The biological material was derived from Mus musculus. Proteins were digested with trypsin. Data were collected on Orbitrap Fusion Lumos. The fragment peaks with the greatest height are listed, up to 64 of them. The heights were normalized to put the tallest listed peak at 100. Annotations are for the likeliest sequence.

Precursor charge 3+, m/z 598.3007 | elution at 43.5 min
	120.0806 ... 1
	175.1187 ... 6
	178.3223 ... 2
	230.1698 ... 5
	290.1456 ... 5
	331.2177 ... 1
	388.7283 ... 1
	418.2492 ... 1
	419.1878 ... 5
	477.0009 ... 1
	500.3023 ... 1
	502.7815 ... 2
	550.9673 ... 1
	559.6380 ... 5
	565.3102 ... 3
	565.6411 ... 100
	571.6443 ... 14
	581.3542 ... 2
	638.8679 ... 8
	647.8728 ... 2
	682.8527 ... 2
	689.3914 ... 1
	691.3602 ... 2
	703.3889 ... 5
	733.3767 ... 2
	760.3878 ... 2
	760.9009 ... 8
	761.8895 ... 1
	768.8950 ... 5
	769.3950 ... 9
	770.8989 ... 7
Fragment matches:
  175.1187 y1 +R
  290.1456 y2 +D
  419.1878 y3 +E
  502.7815 y6(2+) +LK(tmt)D
  331.2177 b1 +(tmt)-T
  418.2492 b2 +S
  682.8527 y10-98(2+)
  691.3602 b5-98
  581.3542 b7-98(2+)
  638.8679 b8-98(2+)
  703.3889 b9-98(2+)
  760.9009 b10-98(2+)
  565.6411 parent-98(3+)
  120.0806 F immonium
  230.1698 whole tag
Match: (tmt)-TSFGS(ph)LK(tmt)DEDR (confident)
Modifications: a TMT 6/10/11-plex tag on the N-terminus, phosphorylation on S5 and a TMT 6/10/11-plex tag on K7
Error: -0.4 ppm
Matched intensity: 73%
Cleavages seen: 6 of 10
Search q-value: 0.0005
Residues the ladder does not order: F3-S5, L6-D8